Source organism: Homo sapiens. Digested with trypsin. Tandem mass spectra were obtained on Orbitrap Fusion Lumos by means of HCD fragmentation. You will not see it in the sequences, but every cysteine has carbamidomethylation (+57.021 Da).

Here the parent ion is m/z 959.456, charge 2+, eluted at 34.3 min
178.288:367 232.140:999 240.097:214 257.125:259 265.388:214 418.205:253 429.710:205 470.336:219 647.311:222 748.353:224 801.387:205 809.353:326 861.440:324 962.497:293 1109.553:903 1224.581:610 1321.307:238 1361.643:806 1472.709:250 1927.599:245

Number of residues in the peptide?
Length: 17 residues.

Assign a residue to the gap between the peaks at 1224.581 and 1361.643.
Between the peaks lies a gap of 137.062, matching histidine (H), for which the residue mass is 137.059.

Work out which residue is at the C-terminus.
R, arginine.

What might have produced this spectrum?
- ATQQQHDFTLTQTADGR (0.99)

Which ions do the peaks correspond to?
  232.14 y2
  257.13 int. QQ
  418.21 y4
  647.31 y6
  748.35 y7
  809.35 b7
  861.44 y8
  962.50 y9
  1109.55 y10
  1224.58 y11
  1361.64 y12

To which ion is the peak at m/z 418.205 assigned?
That's y4 at m/z 418.205, in other words the last 4 residues (ADGR), charge 1+.

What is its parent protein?
DNA-dependent protein kinase catalytic subunit (PRKDC, P78527), residues 2637 to 2653.

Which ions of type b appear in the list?
b7.